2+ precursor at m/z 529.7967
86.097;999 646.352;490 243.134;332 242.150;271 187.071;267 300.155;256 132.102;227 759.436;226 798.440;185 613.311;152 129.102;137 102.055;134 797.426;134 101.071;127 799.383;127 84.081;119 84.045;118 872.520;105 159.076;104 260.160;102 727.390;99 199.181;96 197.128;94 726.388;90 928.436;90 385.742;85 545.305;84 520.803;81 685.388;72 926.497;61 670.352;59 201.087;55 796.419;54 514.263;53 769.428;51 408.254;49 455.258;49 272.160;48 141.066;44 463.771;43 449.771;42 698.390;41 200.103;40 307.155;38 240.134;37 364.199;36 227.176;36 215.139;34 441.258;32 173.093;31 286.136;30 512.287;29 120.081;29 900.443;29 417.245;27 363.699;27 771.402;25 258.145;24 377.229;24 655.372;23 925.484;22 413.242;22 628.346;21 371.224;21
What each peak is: y1 +L = 132.102; y3 +RE = 417.245; y4 +Q = 545.305; y5 +T = 646.352; y6 +I = 759.436; y7 +L = 872.520; b2 +GE = 187.071; b3 +L = 300.155; b4 +I = 413.242; b7 +TQR = 798.440; y2-H2O = 243.134; y5-H2O = 628.346; a2 = 159.076; a3 = 272.160; int IT-H2O = 197.128; int LI-CO = 199.181; int IT = 215.139; int LI = 227.176; E-H2O immonium = 84.045; L/I immonium = 86.097; Q immonium = 101.071; E immonium = 102.055
Putative peptide: GELITQREL (toss-up) or ADLITERQL (toss-up)
Observed mass: 1057.579 Da

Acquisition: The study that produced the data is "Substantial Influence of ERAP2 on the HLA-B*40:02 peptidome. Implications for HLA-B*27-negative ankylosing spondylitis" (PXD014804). Sample from Homo sapiens. Recorded for this sample: strain: HMy2.C1R transfected with HLA-B*40:02; material: B lymphoblastoid cells; extract: HLA class I-bound peptides (W6/32 immunoaffinity, acid elution). The spectra come from peptides that were not subjected to protease digestion. Mass spectrometer: Q Exactive. Fragmentation method: HCD.